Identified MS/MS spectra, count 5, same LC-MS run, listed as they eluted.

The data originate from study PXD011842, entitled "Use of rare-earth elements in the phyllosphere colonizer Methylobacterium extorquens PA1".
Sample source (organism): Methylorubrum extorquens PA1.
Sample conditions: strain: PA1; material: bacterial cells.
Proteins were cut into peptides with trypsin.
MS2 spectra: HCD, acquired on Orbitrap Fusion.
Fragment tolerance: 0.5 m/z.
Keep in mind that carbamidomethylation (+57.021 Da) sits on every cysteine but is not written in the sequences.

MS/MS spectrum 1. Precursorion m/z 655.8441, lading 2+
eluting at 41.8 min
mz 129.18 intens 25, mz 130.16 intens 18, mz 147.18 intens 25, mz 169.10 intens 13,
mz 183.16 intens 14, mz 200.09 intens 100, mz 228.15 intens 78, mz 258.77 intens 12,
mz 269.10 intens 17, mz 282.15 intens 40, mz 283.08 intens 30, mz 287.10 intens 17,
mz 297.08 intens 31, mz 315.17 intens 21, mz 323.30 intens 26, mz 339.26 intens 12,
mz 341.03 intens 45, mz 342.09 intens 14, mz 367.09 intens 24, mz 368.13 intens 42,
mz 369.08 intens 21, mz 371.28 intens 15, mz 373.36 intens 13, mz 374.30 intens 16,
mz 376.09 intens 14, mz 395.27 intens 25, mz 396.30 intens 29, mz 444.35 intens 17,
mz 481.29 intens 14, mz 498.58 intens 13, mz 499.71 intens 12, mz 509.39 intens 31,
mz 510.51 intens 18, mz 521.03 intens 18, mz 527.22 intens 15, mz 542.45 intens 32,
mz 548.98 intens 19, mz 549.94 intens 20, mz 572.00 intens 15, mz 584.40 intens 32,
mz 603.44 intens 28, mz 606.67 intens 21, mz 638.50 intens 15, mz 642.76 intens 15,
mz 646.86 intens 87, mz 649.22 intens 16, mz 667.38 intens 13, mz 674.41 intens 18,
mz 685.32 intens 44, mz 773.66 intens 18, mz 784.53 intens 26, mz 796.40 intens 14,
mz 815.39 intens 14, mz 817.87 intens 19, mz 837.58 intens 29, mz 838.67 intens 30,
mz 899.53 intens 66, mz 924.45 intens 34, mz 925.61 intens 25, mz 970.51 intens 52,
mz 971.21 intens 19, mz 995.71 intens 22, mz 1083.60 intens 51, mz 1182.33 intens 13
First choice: NILADVTGNTHR
ID confidence: 99%
Fragment annotation:
mz 129.18 intens 25 ?, mz 130.16 intens 18 ?, mz 147.18 intens 25 ?, mz 169.10 intens 13 ?,
mz 183.16 intens 14 ?, mz 200.09 intens 100 a2, mz 228.15 intens 78 b2, mz 258.77 intens 12 ?,
mz 269.10 intens 17 ?, mz 282.15 intens 40 ?, mz 283.08 intens 30 ?, mz 287.10 intens 17 ?,
mz 297.08 intens 31 ?, mz 315.17 intens 21 ?, mz 323.30 intens 26 b3-H2O, mz 339.26 intens 12 ?,
mz 341.03 intens 45 b3, mz 342.09 intens 14 ?, mz 367.09 intens 24 ?, mz 368.13 intens 42 ?,
mz 369.08 intens 21 ?, mz 371.28 intens 15 ?, mz 373.36 intens 13 ?, mz 374.30 intens 16 ?,
mz 376.09 intens 14 ?, mz 395.27 intens 25 b4-NH3 or y3-H2O, mz 396.30 intens 29 y3-NH3, mz 444.35 intens 17 ?,
mz 481.29 intens 14 ?, mz 498.58 intens 13 ?, mz 499.71 intens 12 ?, mz 509.39 intens 31 b5-H2O,
mz 510.51 intens 18 ?, mz 521.03 intens 18 ?, mz 527.22 intens 15 y4 or b5, mz 542.45 intens 32 y10²⁺,
mz 548.98 intens 19 ?, mz 549.94 intens 20 ?, mz 572.00 intens 15 ?, mz 584.40 intens 32 y5,
mz 603.44 intens 28 ?, mz 606.67 intens 21 ?, mz 638.50 intens 15 ?, mz 642.76 intens 15 ?,
mz 646.86 intens 87 parent-H2O²⁺, mz 649.22 intens 16 ?, mz 667.38 intens 13 y6-H2O, mz 674.41 intens 18 ?,
mz 685.32 intens 44 y6, mz 773.66 intens 18 ?, mz 784.53 intens 26 y7 or b8, mz 796.40 intens 14 ?,
mz 815.39 intens 14 ?, mz 817.87 intens 19 ?, mz 837.58 intens 29 ?, mz 838.67 intens 30 ?,
mz 899.53 intens 66 y8, mz 924.45 intens 34 ?, mz 925.61 intens 25 ?, mz 970.51 intens 52 y9,
mz 971.21 intens 19 ?, mz 995.71 intens 22 ?, mz 1083.60 intens 51 y10, mz 1182.33 intens 13 ?

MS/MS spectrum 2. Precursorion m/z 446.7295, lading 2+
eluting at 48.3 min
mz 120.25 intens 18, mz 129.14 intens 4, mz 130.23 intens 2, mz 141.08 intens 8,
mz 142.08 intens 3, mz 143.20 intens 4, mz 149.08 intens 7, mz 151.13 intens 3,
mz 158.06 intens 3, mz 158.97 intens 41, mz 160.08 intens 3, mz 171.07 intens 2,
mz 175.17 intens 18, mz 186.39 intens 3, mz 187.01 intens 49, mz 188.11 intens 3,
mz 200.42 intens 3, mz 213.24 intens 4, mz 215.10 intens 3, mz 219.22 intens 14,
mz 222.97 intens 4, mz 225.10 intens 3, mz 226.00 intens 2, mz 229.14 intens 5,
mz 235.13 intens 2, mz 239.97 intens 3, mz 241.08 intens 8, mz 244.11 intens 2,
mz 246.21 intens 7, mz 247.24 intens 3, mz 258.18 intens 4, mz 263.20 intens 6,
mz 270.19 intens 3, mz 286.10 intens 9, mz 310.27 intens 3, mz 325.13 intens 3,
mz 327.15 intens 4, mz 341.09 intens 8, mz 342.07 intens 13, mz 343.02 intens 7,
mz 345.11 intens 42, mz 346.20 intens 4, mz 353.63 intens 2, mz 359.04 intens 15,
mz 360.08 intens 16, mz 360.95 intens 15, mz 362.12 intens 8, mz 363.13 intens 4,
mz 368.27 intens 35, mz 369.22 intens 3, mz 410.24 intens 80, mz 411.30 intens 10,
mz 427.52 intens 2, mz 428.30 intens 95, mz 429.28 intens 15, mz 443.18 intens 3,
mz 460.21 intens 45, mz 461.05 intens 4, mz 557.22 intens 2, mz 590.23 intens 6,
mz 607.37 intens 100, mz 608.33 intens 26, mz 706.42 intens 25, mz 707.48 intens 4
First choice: DAVFDVAR
ID confidence: 99%
Fragment annotation:
mz 120.25 intens 18 immonium F, mz 129.14 intens 4 ?, mz 130.23 intens 2 ?, mz 141.08 intens 8 ?,
mz 142.08 intens 3 ?, mz 143.20 intens 4 ?, mz 149.08 intens 7 ?, mz 151.13 intens 3 ?,
mz 158.06 intens 3 y1-NH3, mz 158.97 intens 41 a2, mz 160.08 intens 3 ?, mz 171.07 intens 2 ?,
mz 175.17 intens 18 y1, mz 186.39 intens 3 ?, mz 187.01 intens 49 b2, mz 188.11 intens 3 ?,
mz 200.42 intens 3 ?, mz 213.24 intens 4 ?, mz 215.10 intens 3 ?, mz 219.22 intens 14 ?,
mz 222.97 intens 4 ?, mz 225.10 intens 3 ?, mz 226.00 intens 2 ?, mz 229.14 intens 5 y2-NH3,
mz 235.13 intens 2 ?, mz 239.97 intens 3 ?, mz 241.08 intens 8 ?, mz 244.11 intens 2 ?,
mz 246.21 intens 7 y2, mz 247.24 intens 3 ?, mz 258.18 intens 4 a3, mz 263.20 intens 6 ?,
mz 270.19 intens 3 ?, mz 286.10 intens 9 b3, mz 310.27 intens 3 ?, mz 325.13 intens 3 ?,
mz 327.15 intens 4 y3-H2O, mz 341.09 intens 8 ?, mz 342.07 intens 13 ?, mz 343.02 intens 7 ?,
mz 345.11 intens 42 y3, mz 346.20 intens 4 ?, mz 353.63 intens 2 ?, mz 359.04 intens 15 ?,
mz 360.08 intens 16 ?, mz 360.95 intens 15 ?, mz 362.12 intens 8 ?, mz 363.13 intens 4 ?,
mz 368.27 intens 35 ?, mz 369.22 intens 3 ?, mz 410.24 intens 80 ?, mz 411.30 intens 10 ?,
mz 427.52 intens 2 ?, mz 428.30 intens 95 ?, mz 429.28 intens 15 ?, mz 443.18 intens 3 y4-NH3,
mz 460.21 intens 45 y4, mz 461.05 intens 4 y4 M+1, mz 557.22 intens 2 ?, mz 590.23 intens 6 y5-NH3,
mz 607.37 intens 100 y5, mz 608.33 intens 26 y5 M+1, mz 706.42 intens 25 y6, mz 707.48 intens 4 y6 M+1

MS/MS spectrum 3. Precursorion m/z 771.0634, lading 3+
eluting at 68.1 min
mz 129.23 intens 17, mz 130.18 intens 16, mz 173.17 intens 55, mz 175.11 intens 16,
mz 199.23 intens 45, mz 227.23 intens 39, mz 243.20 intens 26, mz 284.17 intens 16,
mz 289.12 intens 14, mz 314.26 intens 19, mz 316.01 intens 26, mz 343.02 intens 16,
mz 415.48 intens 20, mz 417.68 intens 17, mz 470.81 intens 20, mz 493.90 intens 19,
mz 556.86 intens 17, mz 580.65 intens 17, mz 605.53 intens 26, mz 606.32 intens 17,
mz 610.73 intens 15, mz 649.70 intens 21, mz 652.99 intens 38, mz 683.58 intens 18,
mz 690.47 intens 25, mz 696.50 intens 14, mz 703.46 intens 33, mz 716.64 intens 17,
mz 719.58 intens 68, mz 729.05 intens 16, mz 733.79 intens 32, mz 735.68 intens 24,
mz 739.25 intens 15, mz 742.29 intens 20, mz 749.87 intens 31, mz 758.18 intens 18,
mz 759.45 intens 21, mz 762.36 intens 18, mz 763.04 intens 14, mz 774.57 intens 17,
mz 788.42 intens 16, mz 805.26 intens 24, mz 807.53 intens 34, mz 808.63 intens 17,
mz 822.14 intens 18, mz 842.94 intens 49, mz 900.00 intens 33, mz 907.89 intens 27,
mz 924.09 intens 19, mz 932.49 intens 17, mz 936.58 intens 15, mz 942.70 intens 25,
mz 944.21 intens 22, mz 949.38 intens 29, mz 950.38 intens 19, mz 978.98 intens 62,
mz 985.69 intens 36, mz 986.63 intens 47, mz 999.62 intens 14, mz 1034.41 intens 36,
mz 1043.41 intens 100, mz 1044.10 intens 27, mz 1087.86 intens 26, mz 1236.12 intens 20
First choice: LLEAAAEAHEDLVDTKPFWR
ID confidence: 98%
Fragment annotation:
mz 129.23 intens 17 ?, mz 130.18 intens 16 ?, mz 173.17 intens 55 ?, mz 175.11 intens 16 y1,
mz 199.23 intens 45 a2, mz 227.23 intens 39 b2, mz 243.20 intens 26 ?, mz 284.17 intens 16 ?,
mz 289.12 intens 14 ?, mz 314.26 intens 19 ?, mz 316.01 intens 26 ?, mz 343.02 intens 16 ?,
mz 415.48 intens 20 ?, mz 417.68 intens 17 ?, mz 470.81 intens 20 ?, mz 493.90 intens 19 ?,
mz 556.86 intens 17 ?, mz 580.65 intens 17 ?, mz 605.53 intens 26 y4 or y15³⁺, mz 606.32 intens 17 ?,
mz 610.73 intens 15 ?, mz 649.70 intens 21 ?, mz 652.99 intens 38 y17³⁺, mz 683.58 intens 18 ?,
mz 690.47 intens 25 ?, mz 696.50 intens 14 ?, mz 703.46 intens 33 y11²⁺, mz 716.64 intens 17 ?,
mz 719.58 intens 68 ?, mz 729.05 intens 16 ?, mz 733.79 intens 32 y19³⁺ or y5, mz 735.68 intens 24 ?,
mz 739.25 intens 15 ?, mz 742.29 intens 20 ?, mz 749.87 intens 31 ?, mz 758.18 intens 18 ?,
mz 759.45 intens 21 ?, mz 762.36 intens 18 ?, mz 763.04 intens 14 ?, mz 774.57 intens 17 ?,
mz 788.42 intens 16 ?, mz 805.26 intens 24 ?, mz 807.53 intens 34 y13²⁺, mz 808.63 intens 17 ?,
mz 822.14 intens 18 ?, mz 842.94 intens 49 ?, mz 900.00 intens 33 ?, mz 907.89 intens 27 y15²⁺,
mz 924.09 intens 19 ?, mz 932.49 intens 17 y7-NH3, mz 936.58 intens 15 ?, mz 942.70 intens 25 ?,
mz 944.21 intens 22 ?, mz 949.38 intens 29 y7, mz 950.38 intens 19 y7 M+1, mz 978.98 intens 62 y17²⁺,
mz 985.69 intens 36 ?, mz 986.63 intens 47 ?, mz 999.62 intens 14 ?, mz 1034.41 intens 36 ?,
mz 1043.41 intens 100 y18²⁺, mz 1044.10 intens 27 ?, mz 1087.86 intens 26 ?, mz 1236.12 intens 20 ?

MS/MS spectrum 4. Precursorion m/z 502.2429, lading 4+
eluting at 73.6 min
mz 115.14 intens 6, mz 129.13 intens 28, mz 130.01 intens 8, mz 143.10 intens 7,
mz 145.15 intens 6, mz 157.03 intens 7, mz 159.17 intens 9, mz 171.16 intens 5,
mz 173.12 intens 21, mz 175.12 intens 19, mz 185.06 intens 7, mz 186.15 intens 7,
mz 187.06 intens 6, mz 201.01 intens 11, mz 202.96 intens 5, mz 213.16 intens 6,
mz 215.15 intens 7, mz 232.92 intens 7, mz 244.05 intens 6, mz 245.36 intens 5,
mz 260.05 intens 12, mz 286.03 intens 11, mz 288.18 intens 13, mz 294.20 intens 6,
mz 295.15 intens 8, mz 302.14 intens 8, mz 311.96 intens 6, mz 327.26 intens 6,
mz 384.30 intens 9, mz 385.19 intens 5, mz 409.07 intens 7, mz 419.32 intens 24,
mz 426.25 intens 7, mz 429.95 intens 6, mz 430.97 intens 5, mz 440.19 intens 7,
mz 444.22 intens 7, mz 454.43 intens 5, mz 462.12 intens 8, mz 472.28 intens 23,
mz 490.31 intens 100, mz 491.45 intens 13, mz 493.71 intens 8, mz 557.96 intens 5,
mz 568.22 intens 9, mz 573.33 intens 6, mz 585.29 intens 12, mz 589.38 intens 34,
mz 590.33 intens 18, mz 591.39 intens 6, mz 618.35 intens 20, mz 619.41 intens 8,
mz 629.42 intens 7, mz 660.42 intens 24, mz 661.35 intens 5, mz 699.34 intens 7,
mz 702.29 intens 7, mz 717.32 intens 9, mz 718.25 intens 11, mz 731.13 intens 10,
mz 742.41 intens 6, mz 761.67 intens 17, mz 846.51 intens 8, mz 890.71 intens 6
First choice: KMPDLNCDSVDAAVAMIR
ID confidence: 99%
Fragment annotation:
mz 115.14 intens 6 ?, mz 129.13 intens 28 ?, mz 130.01 intens 8 ?, mz 143.10 intens 7 ?,
mz 145.15 intens 6 ?, mz 157.03 intens 7 ?, mz 159.17 intens 9 ?, mz 171.16 intens 5 ?,
mz 173.12 intens 21 ?, mz 175.12 intens 19 y1, mz 185.06 intens 7 ?, mz 186.15 intens 7 ?,
mz 187.06 intens 6 ?, mz 201.01 intens 11 ?, mz 202.96 intens 5 ?, mz 213.16 intens 6 ?,
mz 215.15 intens 7 ?, mz 232.92 intens 7 ?, mz 244.05 intens 6 ?, mz 245.36 intens 5 ?,
mz 260.05 intens 12 b2, mz 286.03 intens 11 ?, mz 288.18 intens 13 y2, mz 294.20 intens 6 ?,
mz 295.15 intens 8 y5²⁺, mz 302.14 intens 8 ?, mz 311.96 intens 6 ?, mz 327.26 intens 6 ?,
mz 384.30 intens 9 ?, mz 385.19 intens 5 ?, mz 409.07 intens 7 ?, mz 419.32 intens 24 y3,
mz 426.25 intens 7 ?, mz 429.95 intens 6 ?, mz 430.97 intens 5 ?, mz 440.19 intens 7 ?,
mz 444.22 intens 7 ?, mz 454.43 intens 5 ?, mz 462.12 intens 8 ?, mz 472.28 intens 23 b4,
mz 490.31 intens 100 y4, mz 491.45 intens 13 y4 M+1, mz 493.71 intens 8 ?, mz 557.96 intens 5 ?,
mz 568.22 intens 9 b5-NH3, mz 573.33 intens 6 ?, mz 585.29 intens 12 b5, mz 589.38 intens 34 y5,
mz 590.33 intens 18 ?, mz 591.39 intens 6 ?, mz 618.35 intens 20 ?, mz 619.41 intens 8 ?,
mz 629.42 intens 7 ?, mz 660.42 intens 24 y6, mz 661.35 intens 5 y6 M+1, mz 699.34 intens 7 b6,
mz 702.29 intens 7 ?, mz 717.32 intens 9 ?, mz 718.25 intens 11 ?, mz 731.13 intens 10 ?,
mz 742.41 intens 6 ?, mz 761.67 intens 17 ?, mz 846.51 intens 8 y8, mz 890.71 intens 6 ?

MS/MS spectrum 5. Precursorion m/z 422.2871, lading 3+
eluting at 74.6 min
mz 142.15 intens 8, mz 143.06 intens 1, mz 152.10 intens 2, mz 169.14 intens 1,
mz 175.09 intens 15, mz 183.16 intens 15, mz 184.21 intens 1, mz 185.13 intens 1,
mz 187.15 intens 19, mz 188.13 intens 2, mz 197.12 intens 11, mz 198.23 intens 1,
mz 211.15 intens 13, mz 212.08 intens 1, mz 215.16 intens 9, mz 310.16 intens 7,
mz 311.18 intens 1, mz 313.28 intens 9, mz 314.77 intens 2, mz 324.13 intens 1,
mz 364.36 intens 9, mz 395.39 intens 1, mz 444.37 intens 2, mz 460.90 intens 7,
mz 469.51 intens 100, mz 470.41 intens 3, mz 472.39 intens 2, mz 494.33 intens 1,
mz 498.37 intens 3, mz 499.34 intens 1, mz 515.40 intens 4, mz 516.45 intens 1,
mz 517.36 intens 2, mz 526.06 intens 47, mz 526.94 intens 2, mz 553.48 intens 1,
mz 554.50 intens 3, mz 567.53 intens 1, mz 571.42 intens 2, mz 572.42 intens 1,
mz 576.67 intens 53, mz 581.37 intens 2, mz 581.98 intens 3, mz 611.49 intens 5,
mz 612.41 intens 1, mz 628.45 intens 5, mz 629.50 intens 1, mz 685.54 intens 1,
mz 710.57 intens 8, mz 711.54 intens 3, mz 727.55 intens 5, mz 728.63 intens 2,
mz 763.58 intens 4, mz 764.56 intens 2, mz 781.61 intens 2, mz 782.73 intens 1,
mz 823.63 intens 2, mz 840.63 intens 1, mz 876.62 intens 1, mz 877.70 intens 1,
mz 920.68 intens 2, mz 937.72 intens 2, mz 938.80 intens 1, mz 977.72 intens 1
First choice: ITLPIVLALRR
ID confidence: 99%
Fragment annotation:
mz 142.15 intens 8 ?, mz 143.06 intens 1 ?, mz 152.10 intens 2 ?, mz 169.14 intens 1 ?,
mz 175.09 intens 15 y1, mz 183.16 intens 15 ?, mz 184.21 intens 1 ?, mz 185.13 intens 1 ?,
mz 187.15 intens 19 a2, mz 188.13 intens 2 ?, mz 197.12 intens 11 b2-H2O, mz 198.23 intens 1 ?,
mz 211.15 intens 13 ?, mz 212.08 intens 1 ?, mz 215.16 intens 9 b2, mz 310.16 intens 7 ?,
mz 311.18 intens 1 ?, mz 313.28 intens 9 y8³⁺ or y2-H2O, mz 314.77 intens 2 ?, mz 324.13 intens 1 ?,
mz 364.36 intens 9 y6²⁺, mz 395.39 intens 1 ?, mz 444.37 intens 2 ?, mz 460.90 intens 7 ?,
mz 469.51 intens 100 y8²⁺, mz 470.41 intens 3 ?, mz 472.39 intens 2 ?, mz 494.33 intens 1 ?,
mz 498.37 intens 3 y4-NH3, mz 499.34 intens 1 y4-NH3 M+1, mz 515.40 intens 4 y4, mz 516.45 intens 1 y4 M+1,
mz 517.36 intens 2 ?, mz 526.06 intens 47 y9²⁺, mz 526.94 intens 2 ?, mz 553.48 intens 1 ?,
mz 554.50 intens 3 ?, mz 567.53 intens 1 ?, mz 571.42 intens 2 ?, mz 572.42 intens 1 ?,
mz 576.67 intens 53 y10²⁺, mz 581.37 intens 2 ?, mz 581.98 intens 3 ?, mz 611.49 intens 5 y5-NH3,
mz 612.41 intens 1 y5-NH3 M+1, mz 628.45 intens 5 y5, mz 629.50 intens 1 y5 M+1, mz 685.54 intens 1 ?,
mz 710.57 intens 8 y6-NH3, mz 711.54 intens 3 y6-NH3 M+1, mz 727.55 intens 5 y6, mz 728.63 intens 2 y6 M+1,
mz 763.58 intens 4 ?, mz 764.56 intens 2 ?, mz 781.61 intens 2 ?, mz 782.73 intens 1 ?,
mz 823.63 intens 2 ?, mz 840.63 intens 1 ?, mz 876.62 intens 1 ?, mz 877.70 intens 1 ?,
mz 920.68 intens 2 y8-NH3, mz 937.72 intens 2 y8, mz 938.80 intens 1 y8 M+1, mz 977.72 intens 1 ?